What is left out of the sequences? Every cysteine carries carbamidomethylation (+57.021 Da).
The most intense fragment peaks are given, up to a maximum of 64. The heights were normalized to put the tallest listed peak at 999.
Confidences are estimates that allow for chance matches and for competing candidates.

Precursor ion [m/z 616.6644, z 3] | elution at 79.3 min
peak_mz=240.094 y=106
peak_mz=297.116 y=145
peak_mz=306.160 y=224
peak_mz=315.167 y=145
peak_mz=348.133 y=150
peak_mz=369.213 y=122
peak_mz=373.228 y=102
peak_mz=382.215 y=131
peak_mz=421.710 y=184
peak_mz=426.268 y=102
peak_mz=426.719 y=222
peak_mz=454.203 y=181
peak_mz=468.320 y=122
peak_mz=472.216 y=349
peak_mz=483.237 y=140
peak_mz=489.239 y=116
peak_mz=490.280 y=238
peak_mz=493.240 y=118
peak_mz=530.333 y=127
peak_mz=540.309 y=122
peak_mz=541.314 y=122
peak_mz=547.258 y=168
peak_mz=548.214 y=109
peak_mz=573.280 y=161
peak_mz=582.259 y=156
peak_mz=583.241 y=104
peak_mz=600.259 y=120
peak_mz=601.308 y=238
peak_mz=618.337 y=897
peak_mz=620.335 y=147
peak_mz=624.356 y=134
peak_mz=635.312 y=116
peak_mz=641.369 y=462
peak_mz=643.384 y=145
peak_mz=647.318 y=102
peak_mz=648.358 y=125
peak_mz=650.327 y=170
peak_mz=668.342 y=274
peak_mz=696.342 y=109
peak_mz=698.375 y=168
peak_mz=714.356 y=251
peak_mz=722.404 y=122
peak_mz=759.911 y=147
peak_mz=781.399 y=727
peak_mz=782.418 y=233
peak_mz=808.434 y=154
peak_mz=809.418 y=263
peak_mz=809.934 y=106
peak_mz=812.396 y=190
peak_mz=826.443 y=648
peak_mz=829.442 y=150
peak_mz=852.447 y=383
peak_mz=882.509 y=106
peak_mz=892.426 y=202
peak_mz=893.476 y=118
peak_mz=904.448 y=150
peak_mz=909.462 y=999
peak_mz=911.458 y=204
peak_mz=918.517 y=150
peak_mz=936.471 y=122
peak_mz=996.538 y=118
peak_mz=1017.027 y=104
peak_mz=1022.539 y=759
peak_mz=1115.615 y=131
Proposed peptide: GQTGQQLLLGAYQALMR
Confidence: 0.99
Lower-ranked matches: none
Modified residues: none
Error: -0.5 ppm
Bonds covered: 8 of 16
Neutral mass: 1846.971 Da
Order not fixed by the main ion series: G1-Q5, Q6-L8, A14-L15, M16-R17
Matched peaks: 909.462 -> y8, 618.337 -> y5, 1022.539 -> y9, 781.399 -> y6, 826.443 -> b8, 852.447 -> y7, 472.216 -> b5, 809.418 -> b8-17, 490.280 -> y4, 601.308 -> y5-17, 306.160 -> y2, 426.719 -> y7(2+), 892.426 -> y8-17, 454.203 -> b5-18, 582.259 -> b6-18, 808.434 -> b8-18, 468.320 -> int. QLLL, 996.538 -> b10, 696.342 -> b7-17, 583.241 -> b6-17

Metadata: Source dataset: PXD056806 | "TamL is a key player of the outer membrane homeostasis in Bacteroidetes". Organism of origin: Flavobacterium johnsoniae. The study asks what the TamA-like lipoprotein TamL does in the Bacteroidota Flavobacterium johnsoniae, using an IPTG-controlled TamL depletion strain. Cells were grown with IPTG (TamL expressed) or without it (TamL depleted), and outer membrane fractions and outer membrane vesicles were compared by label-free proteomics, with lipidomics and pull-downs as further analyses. Recorded for this sample: medium: CYE medium. Peptides were generated by digestion with trypsin. These spectra were measured on timsTOF Pro.